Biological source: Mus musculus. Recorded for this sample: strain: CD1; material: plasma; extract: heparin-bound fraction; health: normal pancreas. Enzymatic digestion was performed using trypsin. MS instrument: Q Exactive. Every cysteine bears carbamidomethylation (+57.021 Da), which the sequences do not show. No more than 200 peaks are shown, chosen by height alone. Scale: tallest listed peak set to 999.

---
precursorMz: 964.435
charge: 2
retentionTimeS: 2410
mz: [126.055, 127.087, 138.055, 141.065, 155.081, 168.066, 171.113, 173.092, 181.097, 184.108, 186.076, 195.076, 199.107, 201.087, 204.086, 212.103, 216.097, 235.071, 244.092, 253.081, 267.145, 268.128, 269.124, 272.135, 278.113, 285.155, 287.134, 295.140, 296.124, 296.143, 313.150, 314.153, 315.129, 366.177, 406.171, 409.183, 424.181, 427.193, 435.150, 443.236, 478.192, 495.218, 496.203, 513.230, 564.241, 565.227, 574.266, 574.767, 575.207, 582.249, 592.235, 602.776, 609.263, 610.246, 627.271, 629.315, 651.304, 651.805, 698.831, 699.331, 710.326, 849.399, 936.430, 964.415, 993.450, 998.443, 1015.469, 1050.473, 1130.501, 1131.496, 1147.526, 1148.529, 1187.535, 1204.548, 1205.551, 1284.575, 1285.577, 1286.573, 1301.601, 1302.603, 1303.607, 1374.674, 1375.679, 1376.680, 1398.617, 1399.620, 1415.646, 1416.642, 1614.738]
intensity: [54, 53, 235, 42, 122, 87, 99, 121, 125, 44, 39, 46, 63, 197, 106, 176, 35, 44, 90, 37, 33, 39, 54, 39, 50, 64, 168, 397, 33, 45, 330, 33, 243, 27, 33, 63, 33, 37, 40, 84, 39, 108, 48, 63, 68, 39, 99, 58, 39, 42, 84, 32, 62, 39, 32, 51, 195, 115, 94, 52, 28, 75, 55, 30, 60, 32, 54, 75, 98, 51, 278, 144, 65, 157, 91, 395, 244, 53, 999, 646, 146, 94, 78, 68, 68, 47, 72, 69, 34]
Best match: AENPTNPGPGGSGYWRPGN
Est. probability: 99%
Modified residues: none
Specificity: one end was not made by the enzyme
Order not fixed by the main ion series: A1-E2, P4-T5, G13-Y14, P17-N19
Labelled peaks: 127.087 (internal PG-CO) | 155.081 (internal PG) | 171.113 (internal PT-CO) | 173.092 (a2) | 181.097 (internal PT-H2O) | 184.108 (internal NP-CO) | 199.107 (internal PT) | 201.087 (b2) | 212.103 (internal NP) | 216.097 (internal TN) | 244.092 (internal EN) | 269.124 (y3-H2O) | 287.134 (y3) | 295.140 (internal NPT-H2O) | 296.143 (internal NPT-H2O M+1) | 313.150 (internal NPT) | 314.153 (internal NPT M+1) | 315.129 (b3) | 366.177 (internal NPGP) | 427.193 (internal NPTN) | 443.236 (y4) | 495.218 (b5-H2O) | 496.203 (b5-NH3) | 513.230 (b5) | 574.266 (y11 2+) | 574.767 (y11 2+ M+1) | 602.776 (y12 2+) | 609.263 (b6-H2O) | 610.246 (b6-NH3) | 627.271 (b6) | 629.315 (y5) | 651.304 (y13 2+) | 651.805 (y13 2+ M+1) | 849.399 (y7) | 936.430 (y8) | 993.450 (y9) | 1050.473 (y10) | 1130.501 (y11-NH3) | 1131.496 (y11-NH3 M+1) | 1147.526 (y11) | 1148.529 (y11 M+1) | 1204.548 (y12) | 1205.551 (y12 M+1) | 1284.575 (y13-NH3) | 1285.577 (y13-NH3 M+1) | 1286.573 (y13-NH3 M+2) | 1301.601 (y13) | 1302.603 (y13 M+1) | 1303.607 (y13 M+2) | 1398.617 (y14-NH3) | 1399.620 (y14-NH3 M+1) | 1415.646 (y14) | 1416.642 (y14 M+1)